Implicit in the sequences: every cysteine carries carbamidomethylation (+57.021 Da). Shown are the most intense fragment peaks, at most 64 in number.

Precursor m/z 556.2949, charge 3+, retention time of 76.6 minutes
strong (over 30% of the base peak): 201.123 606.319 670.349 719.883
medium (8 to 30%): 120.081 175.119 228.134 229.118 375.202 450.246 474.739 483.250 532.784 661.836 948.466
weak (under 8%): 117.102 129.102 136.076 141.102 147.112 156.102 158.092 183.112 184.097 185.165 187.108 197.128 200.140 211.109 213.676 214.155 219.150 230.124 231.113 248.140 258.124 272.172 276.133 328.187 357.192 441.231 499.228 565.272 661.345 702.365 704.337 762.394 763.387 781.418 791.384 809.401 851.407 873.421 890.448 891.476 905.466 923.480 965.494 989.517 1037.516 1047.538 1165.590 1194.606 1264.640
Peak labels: 120.081 [Imm-F] | 158.092 [y1-NH3] | 175.119 [y1] | 197.128 [int VP] | 200.140 [int VQ-CO] | 201.123 [a2] | 211.109 [b2-H2O] | 228.134 [int VQ] | 229.118 [b2] | 230.124 [b2 13C] | 248.140 [int QF-CO] | 276.133 [int QF] | 328.187 [b3] | 375.202 [int VQF] | 450.246 [y3] | 474.739 [y7-NH3 2+] | 483.250 [y7 2+] | 532.784 [y8 2+] | 565.272 [y4] | 606.319 [y9 2+] | 661.345 [y10-H2O 2+] | 661.836 [y10-NH3 2+] | 670.349 [y10 2+] | 719.883 [y11 2+] | 781.418 [b7-H2O] | 791.384 [int PFRDFQ] | 851.407 [y6-NH3] | 948.466 [y7-NH3] | 965.494 [y7] | 1047.538 [y8-NH3] | 1194.606 [y9-NH3]
Assignment: DIVQFVPFRDFQR, probability 0.99
PTMs: none | Elemental formula: C78H115N21O20 | Calculated mass: 1665.8627 Da | Precursor mass error: +0.1 ppm | Bonds covered: 8 of 12 | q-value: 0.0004 | Species: Dreissena polymorpha | Precursor neutral mass: 1665.863 Da | Residues whose order the peaks leave open: D1-I2, P7-R9, F11-Q12

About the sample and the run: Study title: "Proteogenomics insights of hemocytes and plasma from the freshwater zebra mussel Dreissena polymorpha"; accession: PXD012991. Organism of origin: Dreissena polymorpha. Protease: trypsin. Instrument = Q Exactive.